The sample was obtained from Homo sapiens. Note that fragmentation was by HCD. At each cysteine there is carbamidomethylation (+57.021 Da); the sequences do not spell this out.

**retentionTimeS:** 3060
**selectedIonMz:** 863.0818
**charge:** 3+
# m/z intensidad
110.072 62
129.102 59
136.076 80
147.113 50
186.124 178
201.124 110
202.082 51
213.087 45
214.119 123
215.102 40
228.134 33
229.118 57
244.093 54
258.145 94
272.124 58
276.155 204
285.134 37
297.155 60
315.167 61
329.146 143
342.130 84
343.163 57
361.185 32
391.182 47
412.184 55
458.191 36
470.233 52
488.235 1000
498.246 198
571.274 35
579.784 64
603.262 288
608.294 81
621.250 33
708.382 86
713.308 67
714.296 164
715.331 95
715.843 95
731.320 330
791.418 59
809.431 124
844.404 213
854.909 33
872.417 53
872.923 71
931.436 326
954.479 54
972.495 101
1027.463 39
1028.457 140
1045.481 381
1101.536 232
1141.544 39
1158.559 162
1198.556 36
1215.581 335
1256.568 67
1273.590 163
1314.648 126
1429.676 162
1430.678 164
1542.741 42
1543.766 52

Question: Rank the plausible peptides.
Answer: {"NVFHPLTYEGGVDLNSIQDPDEK": 0.99}

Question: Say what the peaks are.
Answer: {"147.113": "y1", "276.155": "y2", "391.182": "y3", "488.235": "y4", "603.262": "y5", "731.320": "y6", "844.404": "y7", "931.436": "y8", "1045.481": "y9", "1273.590": "y11", "214.119": "b2", "361.185": "b3", "498.246": "b4", "708.382": "b6", "809.431": "b7", "972.495": "b8", "1101.536": "b9", "1158.559": "b10", "579.784": "b10++", "1215.581": "b11", "608.294": "b11++", "1314.648": "b12", "1429.676": "b13", "872.417": "b16++", "129.102": "y1-H2O", "258.145": "y2-H2O", "713.308": "y6-H2O", "714.296": "y6-NH3", "1027.463": "y9-H2O", "1028.457": "y9-NH3", "1256.568": "y11-NH3", "791.418": "b7-H2O", "954.479": "b8-H2O", "571.274": "b10-NH3++", "1198.556": "b11-NH3", "186.124": "a2", "201.124": "internal SI", "202.082": "internal NS", "213.087": "internal DP", "215.102": "internal VD", "228.134": "internal LN", "229.118": "internal DL", "244.093": "internal QD", "272.124": "internal GVD", "285.134": "internal FH", "297.155": "internal LNS-H2O", "315.167": "internal LNS", "329.146": "internal GGVD", "342.130": "internal PDE", "343.163": "internal DLN", "110.072": "H immonium", "136.076": "Y immonium", "872.923": "b16++ isotope", "1430.678": "b13 isotope"}